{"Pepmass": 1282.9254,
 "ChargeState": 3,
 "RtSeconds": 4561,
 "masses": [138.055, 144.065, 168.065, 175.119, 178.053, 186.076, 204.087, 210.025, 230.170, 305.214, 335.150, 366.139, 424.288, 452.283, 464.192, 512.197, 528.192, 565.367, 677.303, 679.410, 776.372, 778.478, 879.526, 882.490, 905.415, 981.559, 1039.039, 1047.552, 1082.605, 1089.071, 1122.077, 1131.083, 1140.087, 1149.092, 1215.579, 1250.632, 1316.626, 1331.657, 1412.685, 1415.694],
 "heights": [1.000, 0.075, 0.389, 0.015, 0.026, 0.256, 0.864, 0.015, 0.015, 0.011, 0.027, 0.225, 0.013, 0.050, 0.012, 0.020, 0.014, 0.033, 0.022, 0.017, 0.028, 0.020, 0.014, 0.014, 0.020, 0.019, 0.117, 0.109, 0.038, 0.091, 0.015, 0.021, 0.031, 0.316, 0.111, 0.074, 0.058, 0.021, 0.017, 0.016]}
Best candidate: (tmtpro)-FLNVTPNVEVNVEC(cam)R plus an N-glycan near 1753 Da; its composition is open (fairly high)
Neutral mass: 3845.754 Da
Annotated peaks: 175.119 -> y1, 335.150 -> y2, 464.192 -> y3, 677.303 -> y5, 776.372 -> y6, 905.415 -> y7, 1215.579 -> y10, 1316.626 -> y11, 1415.694 -> y12, 452.283 -> b1, 565.367 -> b2, 679.410 -> b3, 778.478 -> b4, 879.526 -> b5, 424.288 -> a1, 138.055 -> oxonium HexNAc fragment, 144.065 -> oxonium HexNAc fragment, 168.065 -> oxonium HexNAc-2H2O, 186.076 -> oxonium HexNAc-H2O, 204.087 -> oxonium HexNAc, 366.139 -> oxonium HexHexNAc, 512.197 -> oxonium HexHexNAcFuc, 528.192 -> oxonium Hex2HexNAc, 1047.552 -> Y0²⁺, 1149.092 -> Y1²⁺, 1250.632 -> Y2²⁺, 1331.657 -> Y3²⁺, 1412.685 -> Y4²⁺, 305.214 -> whole tag

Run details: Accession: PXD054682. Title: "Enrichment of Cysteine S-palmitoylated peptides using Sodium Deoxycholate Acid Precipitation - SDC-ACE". Organisms in this study: Acyrthosiphon pisum and Mus musculus. The sample: material: tissue membrane protein fraction (pooled TMT mix of six tissues); tmt channels: kidney, heart, brain, liver, brown adipose tissue, white adipose tissue (2 replicates each), tissue mixture; extract: SDC-ACE enriched de-palmitoylated peptides; method: TMTpro labelling, high pH RP fractionation, Orbitrap Exploris 480, HCD; fraction: high pH fraction 04. Proteins were cut into peptides with trypsin. Precursors were fragmented using HCD.